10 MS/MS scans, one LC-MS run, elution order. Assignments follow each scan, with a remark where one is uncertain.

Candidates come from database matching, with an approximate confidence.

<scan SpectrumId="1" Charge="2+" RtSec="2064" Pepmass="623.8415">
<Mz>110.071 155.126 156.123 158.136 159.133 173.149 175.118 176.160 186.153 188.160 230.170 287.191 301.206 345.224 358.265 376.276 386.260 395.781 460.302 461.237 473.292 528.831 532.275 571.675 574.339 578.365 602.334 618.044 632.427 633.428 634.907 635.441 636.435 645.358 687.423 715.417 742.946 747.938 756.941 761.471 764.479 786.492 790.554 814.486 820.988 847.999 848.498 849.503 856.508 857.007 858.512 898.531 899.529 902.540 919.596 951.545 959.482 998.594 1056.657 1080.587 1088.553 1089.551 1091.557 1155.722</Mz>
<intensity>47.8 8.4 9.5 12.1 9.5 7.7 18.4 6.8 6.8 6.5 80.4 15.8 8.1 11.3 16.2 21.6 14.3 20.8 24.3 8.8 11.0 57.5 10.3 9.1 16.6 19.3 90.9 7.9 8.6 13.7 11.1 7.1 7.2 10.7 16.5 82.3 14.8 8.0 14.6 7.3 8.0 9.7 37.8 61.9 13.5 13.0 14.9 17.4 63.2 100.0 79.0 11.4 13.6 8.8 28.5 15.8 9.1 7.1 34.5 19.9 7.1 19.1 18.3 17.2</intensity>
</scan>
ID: (+229.16)-AC(+57.02)ALQEGLR
Confidence: 0.99
Not ruled out: none close
Chemical formula: C49[13C]4H92N15[15N]O16S
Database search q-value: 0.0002
Assignments:
230.170,tag ion
175.118,y1
345.224,y3
645.358,b4
532.275,b3
959.482,b7
461.237,b2
301.206,b1
Probably mixed in: (+229.16)-GVSEIVHEGK(+229.16)K(+229.16) (3+, m/z 624.05): y1 376.276, b2 386.260, b3 473.292, b4 602.334, b5 715.417, y3 790.554, b6 814.486, y4 919.596, b7 951.545, y5 1056.657, b8 1080.587, y6 1155.722

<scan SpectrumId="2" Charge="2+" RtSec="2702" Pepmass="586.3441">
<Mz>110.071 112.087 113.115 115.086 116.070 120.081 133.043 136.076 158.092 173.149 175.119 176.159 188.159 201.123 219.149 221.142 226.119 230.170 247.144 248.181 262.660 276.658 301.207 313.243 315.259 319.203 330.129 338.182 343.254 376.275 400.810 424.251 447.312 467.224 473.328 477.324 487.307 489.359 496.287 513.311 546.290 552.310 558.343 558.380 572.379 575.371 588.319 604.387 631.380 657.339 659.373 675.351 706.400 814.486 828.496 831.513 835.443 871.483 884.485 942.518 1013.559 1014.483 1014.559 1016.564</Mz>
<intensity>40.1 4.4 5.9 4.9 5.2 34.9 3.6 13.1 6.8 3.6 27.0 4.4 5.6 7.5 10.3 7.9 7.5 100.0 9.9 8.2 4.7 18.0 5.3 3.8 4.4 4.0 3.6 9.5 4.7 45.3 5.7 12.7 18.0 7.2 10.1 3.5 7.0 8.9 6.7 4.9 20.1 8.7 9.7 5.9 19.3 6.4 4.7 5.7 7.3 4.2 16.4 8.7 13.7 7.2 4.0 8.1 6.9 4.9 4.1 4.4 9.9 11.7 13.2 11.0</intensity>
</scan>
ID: (+229.16)-AMNIPQIR
Confidence: 0.90
Not ruled out: none close
Chemical formula: C48[13C]4H91N14[15N]O13S
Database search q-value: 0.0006
Assignments:
230.170,tag ion
175.119,y1
546.290,b3
659.373,b4
631.380,a4
158.092,y1-NH3
496.287,y4-NH3
301.207,b1
513.311,y4
871.483,y7
112.087,immonium R-NH3
884.485,b6

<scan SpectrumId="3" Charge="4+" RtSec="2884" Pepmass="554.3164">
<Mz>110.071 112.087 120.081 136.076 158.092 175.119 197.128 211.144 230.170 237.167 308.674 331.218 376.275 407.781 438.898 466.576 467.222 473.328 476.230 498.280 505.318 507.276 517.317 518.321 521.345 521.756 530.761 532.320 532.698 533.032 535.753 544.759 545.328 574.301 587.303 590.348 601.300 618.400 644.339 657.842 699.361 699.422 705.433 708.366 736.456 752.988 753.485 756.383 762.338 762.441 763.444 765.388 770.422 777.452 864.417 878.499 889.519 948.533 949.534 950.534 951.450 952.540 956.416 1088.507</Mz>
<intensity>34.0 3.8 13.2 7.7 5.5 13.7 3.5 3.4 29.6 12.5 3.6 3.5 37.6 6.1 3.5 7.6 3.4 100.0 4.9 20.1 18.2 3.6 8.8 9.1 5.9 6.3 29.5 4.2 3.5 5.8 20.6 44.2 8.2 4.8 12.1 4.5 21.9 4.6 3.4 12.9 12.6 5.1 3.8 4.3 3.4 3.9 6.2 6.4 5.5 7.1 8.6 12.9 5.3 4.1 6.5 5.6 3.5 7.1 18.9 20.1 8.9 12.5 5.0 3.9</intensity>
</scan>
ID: (+229.16)-YGGHGYSHILTNIVPK(+229.16)
Confidence: 0.99
Not ruled out: none close
Chemical formula: C97[13C]8H162N24[15N]2O26
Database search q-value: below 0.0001
Assignments:
473.328,y2
544.759,b8^2
376.275,y1
110.071,immonium H
230.170,tag ion
601.300,b9^2
535.753,b8-H2O^2
765.388,b12^2
657.842,b10^2
699.361,b11-H2O^2
237.167,y2^2
951.450,b7
136.076,immonium Y
864.417,b6
756.383,b12-H2O^2
476.230,b7^2
708.366,b11^2
777.452,y12-NH3^2
1088.507,b8
507.276,b3
197.128,internal VP
438.898,b10^3
467.222,b7-H2O^2
644.339,b4

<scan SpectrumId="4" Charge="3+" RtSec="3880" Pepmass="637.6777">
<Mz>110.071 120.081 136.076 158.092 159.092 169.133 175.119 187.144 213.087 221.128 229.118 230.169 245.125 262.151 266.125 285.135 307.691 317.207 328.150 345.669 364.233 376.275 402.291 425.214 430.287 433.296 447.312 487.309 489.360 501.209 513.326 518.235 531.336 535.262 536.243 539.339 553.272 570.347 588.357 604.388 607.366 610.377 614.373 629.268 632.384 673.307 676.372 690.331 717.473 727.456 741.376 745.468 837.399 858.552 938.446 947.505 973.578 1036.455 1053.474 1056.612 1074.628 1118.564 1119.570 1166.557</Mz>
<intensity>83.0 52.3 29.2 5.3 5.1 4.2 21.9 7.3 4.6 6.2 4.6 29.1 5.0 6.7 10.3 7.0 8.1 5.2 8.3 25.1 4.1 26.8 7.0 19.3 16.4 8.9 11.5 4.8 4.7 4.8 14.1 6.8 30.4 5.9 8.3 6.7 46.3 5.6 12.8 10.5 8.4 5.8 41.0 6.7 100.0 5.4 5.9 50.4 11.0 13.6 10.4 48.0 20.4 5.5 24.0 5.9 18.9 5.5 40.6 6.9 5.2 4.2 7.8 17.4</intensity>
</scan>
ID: (+229.16)-SITTIIDTFHQYSR
Confidence: 0.99
Not ruled out: none close
Chemical formula: C83[13C]4H136N21[15N]O26
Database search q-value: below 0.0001
Assignments:
632.384,b4
110.071,immonium H
120.081,immonium F
690.331,y5
745.468,b5
553.272,y4
614.373,b4-H2O
1053.474,y8
531.336,b3
136.076,immonium Y
230.169,tag ion
345.669,y5^2
938.446,y7
175.119,y1
837.399,y6
425.214,y3
973.578,b7
1166.557,y9
430.287,b2
513.326,b3-H2O
727.456,b5-H2O
717.473,a5
604.388,a4
741.376,y12^2
266.125,internal HQ
536.243,y4-NH3
285.135,internal FH
402.291,a2
1056.612,b8-H2O
518.235,y8-H2O^2
262.151,y2
535.262,y4-H2O
858.552,b6
1036.455,y8-NH3
673.307,y5-NH3
158.092,y1-NH3
1074.628,b8
245.125,y2-NH3
501.209,internal DTFH
229.118,internal ID

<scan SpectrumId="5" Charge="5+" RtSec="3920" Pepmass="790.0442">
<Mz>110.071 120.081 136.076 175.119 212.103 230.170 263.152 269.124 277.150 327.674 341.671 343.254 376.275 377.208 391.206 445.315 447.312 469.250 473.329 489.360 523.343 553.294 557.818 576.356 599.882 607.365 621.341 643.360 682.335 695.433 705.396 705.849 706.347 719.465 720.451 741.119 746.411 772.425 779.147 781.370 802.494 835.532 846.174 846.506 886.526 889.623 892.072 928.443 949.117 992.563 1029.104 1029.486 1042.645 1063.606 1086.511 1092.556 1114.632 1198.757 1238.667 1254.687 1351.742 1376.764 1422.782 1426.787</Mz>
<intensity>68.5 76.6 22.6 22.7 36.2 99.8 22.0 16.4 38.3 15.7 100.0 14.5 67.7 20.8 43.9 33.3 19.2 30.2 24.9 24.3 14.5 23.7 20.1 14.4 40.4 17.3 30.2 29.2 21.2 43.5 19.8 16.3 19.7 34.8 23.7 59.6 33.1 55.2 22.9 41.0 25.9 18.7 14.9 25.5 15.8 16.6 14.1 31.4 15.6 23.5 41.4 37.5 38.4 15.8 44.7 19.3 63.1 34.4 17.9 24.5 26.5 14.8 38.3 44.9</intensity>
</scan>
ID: (+229.16)-YVEC(+57.02)FTGPNIMALHGMLINK(+229.16)PPDVGK(+229.16)K(+229.16)
Confidence: 0.99
Not ruled out: none close
Chemical formula: C168[13C]16H297N39[15N]4O45S3
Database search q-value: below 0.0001
Assignments:
230.170,tag ion
120.081,immonium F
110.071,immonium H
376.275,y1
741.119,y14^3
1086.511,b7
695.433,y13^3
781.370,b4
599.882,y7^2
1042.645,y13^2
1029.486,b6
1198.757,y7
445.315,y4^2
928.443,b5
621.341,b3
802.494,y16^3
846.506,y17^3 13C
136.076,immonium Y
835.532,y9^2
889.623,y4
269.124,internal GPN
846.174,y17^3
892.072,y10^2
Probably mixed in: (+229.16)-TIYISGQVGLDPSSGQLVPGGVVEEAK(+229.16) (4+, m/z 790.44): y2 447.312, y3 576.356, b3 607.365, y4 705.396, b4 720.451, b7 992.563, y9 1114.632, b11 1376.764

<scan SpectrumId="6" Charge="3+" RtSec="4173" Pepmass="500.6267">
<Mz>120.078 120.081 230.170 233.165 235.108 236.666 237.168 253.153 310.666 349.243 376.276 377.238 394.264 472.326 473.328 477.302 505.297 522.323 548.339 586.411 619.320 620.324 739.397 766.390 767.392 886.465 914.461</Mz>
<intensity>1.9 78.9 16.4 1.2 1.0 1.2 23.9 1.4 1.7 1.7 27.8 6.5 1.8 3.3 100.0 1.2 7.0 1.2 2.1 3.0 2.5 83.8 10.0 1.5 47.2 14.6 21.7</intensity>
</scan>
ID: (+229.16)-FQDFFIPK(+229.16)
Confidence: 0.99
Not ruled out: none close
Chemical formula: C69[13C]8H112N12[15N]2O16
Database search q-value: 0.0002
Assignments:
473.328,y2
620.324,b3
120.081,immonium F
767.392,b4
376.276,y1
237.168,y2^2
914.461,b5
230.170,tag ion
886.465,a5
739.397,a4
505.297,b2
377.238,b1
586.411,y3
349.243,a1
477.302,a2

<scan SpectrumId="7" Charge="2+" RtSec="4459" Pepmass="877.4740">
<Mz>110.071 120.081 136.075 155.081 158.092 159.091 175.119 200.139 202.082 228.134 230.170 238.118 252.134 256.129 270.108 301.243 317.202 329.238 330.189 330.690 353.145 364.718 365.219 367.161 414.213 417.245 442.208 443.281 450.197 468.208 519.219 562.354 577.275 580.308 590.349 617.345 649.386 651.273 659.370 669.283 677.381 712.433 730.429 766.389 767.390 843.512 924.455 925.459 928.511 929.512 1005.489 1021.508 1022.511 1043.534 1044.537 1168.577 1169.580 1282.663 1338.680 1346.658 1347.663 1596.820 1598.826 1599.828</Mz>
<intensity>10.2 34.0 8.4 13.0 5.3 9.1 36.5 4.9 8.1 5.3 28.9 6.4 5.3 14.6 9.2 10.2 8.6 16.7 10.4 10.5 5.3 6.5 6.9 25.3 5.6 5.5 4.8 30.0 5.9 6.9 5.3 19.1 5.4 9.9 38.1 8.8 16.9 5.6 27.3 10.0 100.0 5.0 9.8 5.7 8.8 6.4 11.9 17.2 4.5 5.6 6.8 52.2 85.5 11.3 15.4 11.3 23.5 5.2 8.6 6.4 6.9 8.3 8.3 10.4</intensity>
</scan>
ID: (+229.16)-SVSNIIC(+57.02)SVVFGSR
Confidence: 0.90
Not ruled out: none close
Chemical formula: C73[13C]4H129N20[15N]O23S
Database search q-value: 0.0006
Assignments:
175.119,y1
120.081,immonium F
230.170,tag ion
730.429,b5
617.345,b4
317.202,b1
1338.680,y12
843.512,b6
158.092,y1-NH3
Probably mixed in: (+229.16)-VNFSPPGDTSNLFPGTWYLER (3+, m/z 876.11): y3 417.245, b2 443.281, y4 580.308, b3 590.349, b4 677.381, y5 766.389, y7 924.455, b7 928.511, y8 1021.508, b8 1043.534, y9 1168.577

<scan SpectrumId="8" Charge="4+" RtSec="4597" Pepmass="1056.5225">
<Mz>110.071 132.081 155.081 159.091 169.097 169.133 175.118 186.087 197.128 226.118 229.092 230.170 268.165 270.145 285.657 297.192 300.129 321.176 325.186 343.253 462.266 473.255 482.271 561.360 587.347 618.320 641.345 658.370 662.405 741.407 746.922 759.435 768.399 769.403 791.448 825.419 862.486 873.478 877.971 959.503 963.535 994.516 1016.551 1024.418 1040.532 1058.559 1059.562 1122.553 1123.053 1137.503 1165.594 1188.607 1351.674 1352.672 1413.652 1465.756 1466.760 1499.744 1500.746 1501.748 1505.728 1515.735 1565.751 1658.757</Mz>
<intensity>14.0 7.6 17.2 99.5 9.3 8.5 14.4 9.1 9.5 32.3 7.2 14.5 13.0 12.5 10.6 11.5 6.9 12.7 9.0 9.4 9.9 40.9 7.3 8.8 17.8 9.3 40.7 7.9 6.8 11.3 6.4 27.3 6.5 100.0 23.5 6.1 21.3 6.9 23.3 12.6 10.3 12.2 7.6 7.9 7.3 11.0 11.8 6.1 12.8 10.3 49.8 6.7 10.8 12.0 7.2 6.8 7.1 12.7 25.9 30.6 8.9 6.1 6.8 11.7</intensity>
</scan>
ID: (+229.16)-ENPAQPGAVTGSATVTAFWHSLLGC(+57.02)C(+57.02)QLTSRPGIHLC(+57.02)
Confidence: 0.60
Not ruled out: none close
Assignments:
769.403,b5
159.091,immonium W
473.255,b2
641.345,b4
226.118,internal PGA
230.170,tag ion
110.071,immonium H
268.165,internal PGI
994.516,b8
1658.757,y14
741.407,a5
325.186,internal PGAV
1040.532,y9
1565.751,y28^2

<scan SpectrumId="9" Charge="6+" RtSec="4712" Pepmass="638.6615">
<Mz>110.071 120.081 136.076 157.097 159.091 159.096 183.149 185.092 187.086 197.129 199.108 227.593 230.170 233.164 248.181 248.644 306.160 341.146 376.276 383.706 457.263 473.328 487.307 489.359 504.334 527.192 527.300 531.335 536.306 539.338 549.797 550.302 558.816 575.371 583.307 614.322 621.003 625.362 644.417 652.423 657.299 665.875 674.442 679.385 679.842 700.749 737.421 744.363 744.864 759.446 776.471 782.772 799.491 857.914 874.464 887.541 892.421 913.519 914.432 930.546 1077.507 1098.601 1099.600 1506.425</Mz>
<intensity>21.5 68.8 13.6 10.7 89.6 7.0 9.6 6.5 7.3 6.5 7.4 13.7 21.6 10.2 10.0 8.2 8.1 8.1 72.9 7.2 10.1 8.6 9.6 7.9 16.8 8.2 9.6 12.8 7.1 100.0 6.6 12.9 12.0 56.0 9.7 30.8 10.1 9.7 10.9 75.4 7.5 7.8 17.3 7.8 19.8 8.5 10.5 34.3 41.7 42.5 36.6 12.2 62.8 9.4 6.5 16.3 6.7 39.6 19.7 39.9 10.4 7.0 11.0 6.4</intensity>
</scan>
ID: (+229.16)-FILDGWHEMEPENPLFQPSPSMNNLVAQK(+229.16)
Confidence: 0.90
Not ruled out: none close
Chemical formula: C168[13C]8H266N40[15N]2O49S2
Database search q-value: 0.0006
Assignments:
159.091,immonium W
376.276,y1
120.081,immonium F
575.371,y3
744.864,b10^2 13C
744.363,b10^2
614.322,b8^2
230.170,tag ion
110.071,immonium H
679.842,b9^2
914.432,b13^2
674.442,y4
504.334,y2
487.307,y2-NH3
527.192,internal HEME
341.146,internal PEN
665.875,y10^2
657.299,internal PSMNNL
1098.601,b7
549.797,b7^2

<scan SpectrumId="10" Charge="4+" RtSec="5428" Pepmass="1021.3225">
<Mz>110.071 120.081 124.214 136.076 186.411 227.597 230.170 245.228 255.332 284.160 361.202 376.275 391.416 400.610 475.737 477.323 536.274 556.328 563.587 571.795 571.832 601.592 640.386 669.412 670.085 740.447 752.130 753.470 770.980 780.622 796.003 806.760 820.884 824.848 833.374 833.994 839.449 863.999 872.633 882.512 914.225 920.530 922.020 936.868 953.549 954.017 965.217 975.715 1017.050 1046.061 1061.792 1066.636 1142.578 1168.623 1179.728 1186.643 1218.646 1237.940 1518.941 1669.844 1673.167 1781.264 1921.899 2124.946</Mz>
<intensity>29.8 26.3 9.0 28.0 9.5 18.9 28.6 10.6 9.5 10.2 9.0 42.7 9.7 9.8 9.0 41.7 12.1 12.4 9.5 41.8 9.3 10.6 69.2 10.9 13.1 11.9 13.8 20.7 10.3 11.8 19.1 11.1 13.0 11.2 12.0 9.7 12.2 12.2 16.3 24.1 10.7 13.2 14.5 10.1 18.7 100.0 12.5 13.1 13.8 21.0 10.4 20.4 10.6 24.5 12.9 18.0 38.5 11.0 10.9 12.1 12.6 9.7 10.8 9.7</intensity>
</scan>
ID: (+229.16)-SAPALAC(+57.02)GNAM(+15.99)IFK(+229.16)PSPFTPVSALLLAEIYTK(+229.16)
Confidence: 0.90
Not ruled out: none close
Chemical formula: C180[13C]12H308N39[15N]3O50S2
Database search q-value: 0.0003
Assignments:
954.017,b14^2
640.386,y3
376.275,y1
477.323,y2
1218.646,b19^2
230.170,tag ion
136.076,immonium Y
120.081,immonium F
882.512,y5
1046.061,b16^2
753.470,y4
1066.636,y7
953.549,y6
556.328,b4
740.447,b6
669.412,b5
1142.578,b10
284.160,internal PVS

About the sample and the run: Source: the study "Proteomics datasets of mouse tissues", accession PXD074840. Material from Mus musculus was analysed. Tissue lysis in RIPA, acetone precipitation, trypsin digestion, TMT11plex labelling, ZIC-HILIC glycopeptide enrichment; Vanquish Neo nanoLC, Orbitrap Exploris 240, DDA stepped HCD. Experimental condition: strain: C57BL/6N; sex: male and female mixed in TMT set. The peptides come from proteins digested with trypsin. Spectra were acquired by HCD fragmentation; the instrument was Orbitrap Exploris 240.